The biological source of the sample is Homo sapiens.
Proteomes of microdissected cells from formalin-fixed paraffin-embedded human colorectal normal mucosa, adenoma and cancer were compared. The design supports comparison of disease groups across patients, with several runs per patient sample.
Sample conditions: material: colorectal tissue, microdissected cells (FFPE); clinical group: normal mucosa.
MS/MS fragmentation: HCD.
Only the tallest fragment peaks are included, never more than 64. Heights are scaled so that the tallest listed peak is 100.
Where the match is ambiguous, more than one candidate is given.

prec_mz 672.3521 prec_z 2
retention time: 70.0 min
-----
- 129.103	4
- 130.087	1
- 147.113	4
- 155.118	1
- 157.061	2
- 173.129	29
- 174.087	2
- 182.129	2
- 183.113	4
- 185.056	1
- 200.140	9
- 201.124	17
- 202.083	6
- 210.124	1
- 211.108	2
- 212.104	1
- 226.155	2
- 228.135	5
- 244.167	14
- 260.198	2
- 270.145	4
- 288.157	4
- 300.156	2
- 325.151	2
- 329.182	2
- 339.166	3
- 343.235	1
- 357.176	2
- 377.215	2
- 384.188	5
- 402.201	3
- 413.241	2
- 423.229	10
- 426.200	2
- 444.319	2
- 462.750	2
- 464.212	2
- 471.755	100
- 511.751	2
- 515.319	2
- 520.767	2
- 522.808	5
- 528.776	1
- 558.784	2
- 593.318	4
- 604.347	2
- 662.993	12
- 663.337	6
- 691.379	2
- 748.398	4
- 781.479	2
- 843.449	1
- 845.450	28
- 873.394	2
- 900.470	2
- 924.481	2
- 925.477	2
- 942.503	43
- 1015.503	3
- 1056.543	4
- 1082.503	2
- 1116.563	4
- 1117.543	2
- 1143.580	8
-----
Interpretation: SISNPPGSNLRTT - very strong, 99%
Mods: none | Calculated mass: 1342.6841 Da | Error: +4.1 ppm | Explained intensity: 74% | Protein's organism: Homo sapiens | Neutral mass: 1342.690 Da | Order taken from the database: S1-I2, N9-L10, R11-T13
Peak assignments: [(377.215, "y3"), (604.347, "y5"), (691.379, "y6"), (748.398, "y7"), (845.450, "y8"), (423.229, "y8++"), (942.503, "y9"), (471.755, "y9++"), (1056.543, "y10"), (528.776, "y10++"), (1143.580, "y11"), (201.124, "b2"), (288.157, "b3"), (402.201, "b4"), (925.477, "y9-NH3"), (462.750, "y9-H2O++"), (183.113, "b2-H2O"), (270.145, "b3-H2O"), (384.188, "b4-H2O"), (173.129, "a2"), (174.087, "internal SN-CO"), (200.140, "internal NL-CO"), (202.083, "internal SN"), (212.104, "internal NP"), (228.135, "internal NL"), (339.166, "internal PPGS")]